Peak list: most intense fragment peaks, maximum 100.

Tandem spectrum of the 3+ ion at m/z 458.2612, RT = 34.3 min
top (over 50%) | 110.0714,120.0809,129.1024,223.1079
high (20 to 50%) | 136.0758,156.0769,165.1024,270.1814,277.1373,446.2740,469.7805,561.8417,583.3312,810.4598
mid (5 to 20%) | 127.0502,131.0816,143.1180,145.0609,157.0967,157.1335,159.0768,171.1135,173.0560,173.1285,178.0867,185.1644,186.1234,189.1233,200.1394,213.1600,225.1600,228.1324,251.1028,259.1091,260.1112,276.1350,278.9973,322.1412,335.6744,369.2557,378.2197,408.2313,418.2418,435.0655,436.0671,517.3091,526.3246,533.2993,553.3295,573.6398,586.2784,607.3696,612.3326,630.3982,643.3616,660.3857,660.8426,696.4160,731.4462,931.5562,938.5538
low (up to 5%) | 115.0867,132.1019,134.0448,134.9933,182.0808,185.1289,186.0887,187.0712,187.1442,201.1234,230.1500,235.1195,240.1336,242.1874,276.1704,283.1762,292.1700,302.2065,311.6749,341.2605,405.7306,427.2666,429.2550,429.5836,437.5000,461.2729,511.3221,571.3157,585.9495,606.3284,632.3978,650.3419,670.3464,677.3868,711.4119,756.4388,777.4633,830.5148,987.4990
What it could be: {"SYAIKNIHGIRT": "high"}
Modifications: none
Molecular formula: C61H101N19O17
Matched intensity: 35%
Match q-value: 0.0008
Stretches of unproven order: S1-Y2, G9-I10, R11-T12
Assigned peaks: 110.0714 -> imm H, 136.0758 -> imm Y, 186.1234 -> y3-H2O++, 223.1079 -> a2, 251.1028 -> b2, 276.1704 -> y2, 292.1700 -> y5++, 322.1412 -> b3, 405.7306 -> y7++, 427.2666 -> int(AIKN), 446.2740 -> y4, 469.7805 -> y8++, 526.3246 -> y9++, 553.3295 -> y10-NH3++, 561.8417 -> y10++, 583.3312 -> y5, 696.4160 -> y6, 810.4598 -> y7, 938.5538 -> y8

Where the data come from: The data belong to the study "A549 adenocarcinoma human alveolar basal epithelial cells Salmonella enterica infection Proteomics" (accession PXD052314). Organisms in this study: Escherichia coli and Homo sapiens. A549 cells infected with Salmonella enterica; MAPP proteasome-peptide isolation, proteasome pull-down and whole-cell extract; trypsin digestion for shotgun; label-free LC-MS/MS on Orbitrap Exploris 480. Sample conditions: strain: A549; material: cells. Measurement was carried out with no protease digestion. Measured on Orbitrap Exploris 480 (HCD).